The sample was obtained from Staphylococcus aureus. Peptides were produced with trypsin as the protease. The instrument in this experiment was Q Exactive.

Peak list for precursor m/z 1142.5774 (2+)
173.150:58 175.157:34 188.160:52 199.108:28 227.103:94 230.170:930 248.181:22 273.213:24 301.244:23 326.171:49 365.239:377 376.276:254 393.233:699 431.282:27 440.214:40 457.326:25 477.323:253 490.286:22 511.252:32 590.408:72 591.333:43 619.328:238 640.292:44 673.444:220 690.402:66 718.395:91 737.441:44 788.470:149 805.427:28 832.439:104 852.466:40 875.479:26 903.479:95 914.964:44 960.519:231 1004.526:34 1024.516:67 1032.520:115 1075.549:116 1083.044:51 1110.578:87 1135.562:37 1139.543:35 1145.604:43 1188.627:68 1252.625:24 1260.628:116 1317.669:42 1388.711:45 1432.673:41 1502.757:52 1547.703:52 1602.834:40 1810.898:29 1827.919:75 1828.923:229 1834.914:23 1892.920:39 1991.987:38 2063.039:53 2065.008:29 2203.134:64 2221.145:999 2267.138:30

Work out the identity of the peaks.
{"230.170": "intact tag", "326.171": "int(PEV)", "365.239": "a1", "376.276": "y1", "393.233": "b1", "440.214": "int(PEVN)", "477.323": "y2", "490.286": "b2", "511.252": "int(PEVNA)", "590.408": "y3", "591.333": "a3", "619.328": "b3", "640.292": "int(PEVNAE)", "673.444": "y4-CH4SO", "690.402": "a4", "718.395": "b4", "737.441": "y4", "788.470": "y5-CH4SO", "832.439": "b5", "852.466": "y5", "875.479": "a6", "903.479": "b6", "960.519": "y7-CH4SO", "1004.526": "a7", "1024.516": "y7", "1032.520": "b7", "1075.549": "y8-CH4SO", "1110.578": "prec-CH4SO 2+", "1139.543": "y8", "1145.604": "b8", "1188.627": "y9-CH4SO", "1252.625": "y9", "1260.628": "b9", "1317.669": "y10-CH4SO", "1388.711": "y11-CH4SO", "1432.673": "b11", "1502.757": "y12-CH4SO", "1547.703": "b12", "1827.919": "y15-CH4SO"}

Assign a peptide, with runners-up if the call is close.
[+229.1629]-YPEVNAEIDGDDM[+15.9949]ITK[+229.1629], 0.99

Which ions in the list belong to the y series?
y1, y2, y3, y4, y5, y7, y8 and y9.

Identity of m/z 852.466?
Assignment for m/z 852.466: y5, i.e. the last 5 residues (DMITK), charge 1+.